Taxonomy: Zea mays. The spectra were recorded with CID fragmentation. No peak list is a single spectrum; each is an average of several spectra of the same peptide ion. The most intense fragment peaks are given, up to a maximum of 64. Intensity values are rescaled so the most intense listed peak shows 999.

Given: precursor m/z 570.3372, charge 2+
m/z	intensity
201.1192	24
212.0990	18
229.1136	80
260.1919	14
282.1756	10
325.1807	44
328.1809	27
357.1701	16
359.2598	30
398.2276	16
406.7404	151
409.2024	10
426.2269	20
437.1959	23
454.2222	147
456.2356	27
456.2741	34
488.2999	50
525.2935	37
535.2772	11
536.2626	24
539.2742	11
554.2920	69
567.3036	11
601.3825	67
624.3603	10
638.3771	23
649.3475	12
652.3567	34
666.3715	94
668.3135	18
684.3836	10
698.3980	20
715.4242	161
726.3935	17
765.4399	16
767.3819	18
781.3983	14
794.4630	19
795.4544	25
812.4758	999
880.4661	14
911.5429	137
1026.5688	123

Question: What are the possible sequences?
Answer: LDVPNLEVIK (0.99)

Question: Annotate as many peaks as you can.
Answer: y2 260.1919, y3 359.2598, y4 488.2999, y5 601.3825, y6 715.4242, y7 812.4758, y7(2+) 406.7404, y8 911.5429, y8(2+) 456.2741, y9 1026.5688, b2 229.1136, b3 328.1809, b5 539.2742, b6 652.3567, b7 781.3983, b8 880.4661, y6-NH3 698.3980, y7-H2O 794.4630, y7-NH3 795.4544, y7-NH3(2+) 398.2276, a2 201.1192, a6 624.3603, internal PN 212.0990, internal PNL 325.1807, internal NLE 357.1701, internal PNLE 454.2222, internal NLEV 456.2356, internal PNLEVI 666.3715

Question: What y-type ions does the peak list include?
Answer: y2, y3, y4, y5, y6, y7, y8 and y9.